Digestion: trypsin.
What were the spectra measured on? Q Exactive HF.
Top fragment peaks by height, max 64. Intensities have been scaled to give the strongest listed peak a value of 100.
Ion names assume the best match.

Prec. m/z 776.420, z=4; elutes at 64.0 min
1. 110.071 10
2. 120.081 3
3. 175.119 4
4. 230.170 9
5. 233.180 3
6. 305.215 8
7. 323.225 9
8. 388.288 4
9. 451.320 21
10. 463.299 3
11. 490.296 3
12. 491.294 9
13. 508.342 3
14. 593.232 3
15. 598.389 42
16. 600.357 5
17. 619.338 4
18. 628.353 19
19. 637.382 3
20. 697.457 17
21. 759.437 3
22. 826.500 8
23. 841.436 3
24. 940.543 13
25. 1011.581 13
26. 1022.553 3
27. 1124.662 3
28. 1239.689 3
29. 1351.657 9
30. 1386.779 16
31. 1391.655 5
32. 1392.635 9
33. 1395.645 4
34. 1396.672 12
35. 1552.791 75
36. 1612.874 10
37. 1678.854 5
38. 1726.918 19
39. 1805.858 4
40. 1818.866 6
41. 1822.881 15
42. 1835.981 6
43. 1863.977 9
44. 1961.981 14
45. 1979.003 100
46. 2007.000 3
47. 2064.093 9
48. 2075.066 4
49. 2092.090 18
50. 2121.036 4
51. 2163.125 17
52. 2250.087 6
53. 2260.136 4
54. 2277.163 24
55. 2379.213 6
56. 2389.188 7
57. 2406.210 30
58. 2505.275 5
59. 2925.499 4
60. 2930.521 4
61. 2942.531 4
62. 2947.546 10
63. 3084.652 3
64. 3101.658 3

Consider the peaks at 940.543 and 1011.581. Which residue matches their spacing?
Here the gap is 71.038, a match for alanine (A) with its residue mass of 71.037.

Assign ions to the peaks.
y1 +K[+304.2071] (451.320) | y2 +F (598.389) | y3 +V (697.457) | y4 +E (826.500) | y5 +N (940.543) | y6 +A (1011.581) | y7 +I (1124.662) | y8 +D (1239.689) | b1 +[+304.2071]-W (491.294) | b2 +H (628.353) | b6 (1386.779) | b8 +PE (1612.874) | b9 +N (1726.918) | b10 +H (1863.977) | b11 +D (1979.003) | b12 +I (2092.090) | b13 +A (2163.125) | b14 +N (2277.163) | b15 +E (2406.210) | b16 +V (2505.275) | b11-NH3 (1961.981) | b12-NH3 (2075.066) | b14-NH3 (2260.136) | b15-NH3 (2389.188) | a1 (463.299) | a2 (600.357) | a10 (1835.981) | a12 (2064.093) | internal PENHD (593.232) | internal PDK[+304.2071]N (759.437) | imm. H (110.071) | imm. F (120.081) | intact tag (305.215)

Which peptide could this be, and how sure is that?
[+304.2071]-WHPDK[+304.2071]NPENHDIANEVFK[+304.2071]
Confidence: very high